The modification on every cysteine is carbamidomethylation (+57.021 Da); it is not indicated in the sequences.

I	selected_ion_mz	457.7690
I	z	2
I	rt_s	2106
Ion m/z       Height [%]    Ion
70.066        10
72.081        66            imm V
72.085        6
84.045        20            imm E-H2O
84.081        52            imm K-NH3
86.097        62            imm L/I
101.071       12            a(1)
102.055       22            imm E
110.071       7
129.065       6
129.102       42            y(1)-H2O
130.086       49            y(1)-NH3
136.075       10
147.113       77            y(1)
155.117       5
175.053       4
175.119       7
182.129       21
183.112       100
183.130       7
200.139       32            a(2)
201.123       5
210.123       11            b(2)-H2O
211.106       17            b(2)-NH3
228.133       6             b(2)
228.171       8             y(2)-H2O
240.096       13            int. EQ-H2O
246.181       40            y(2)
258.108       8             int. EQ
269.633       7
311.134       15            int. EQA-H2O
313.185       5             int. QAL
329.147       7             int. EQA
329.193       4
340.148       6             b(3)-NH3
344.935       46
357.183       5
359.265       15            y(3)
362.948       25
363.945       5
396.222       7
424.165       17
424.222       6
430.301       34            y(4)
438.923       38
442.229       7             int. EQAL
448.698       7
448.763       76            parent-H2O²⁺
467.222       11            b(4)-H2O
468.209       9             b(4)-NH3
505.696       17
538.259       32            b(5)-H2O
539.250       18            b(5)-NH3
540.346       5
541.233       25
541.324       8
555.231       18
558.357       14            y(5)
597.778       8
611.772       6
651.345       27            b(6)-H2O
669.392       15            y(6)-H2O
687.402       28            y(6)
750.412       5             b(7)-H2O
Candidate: QVEQALVK
Confidence in the match: 99%
Precursor mass error: +0.2 ppm; Backbone bonds with an ion: 6 of 7; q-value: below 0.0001; Organism: Bacillus atrophaeus; Neutral mass: 913.523 Da

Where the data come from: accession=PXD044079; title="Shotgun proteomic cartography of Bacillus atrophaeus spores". Species of origin: Bacillus atrophaeus ATCC 9372. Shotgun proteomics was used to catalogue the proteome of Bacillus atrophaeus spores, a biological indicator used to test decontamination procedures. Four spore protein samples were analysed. For digestion, trypsin was used. Mass spectrometer used: Q Exactive HF.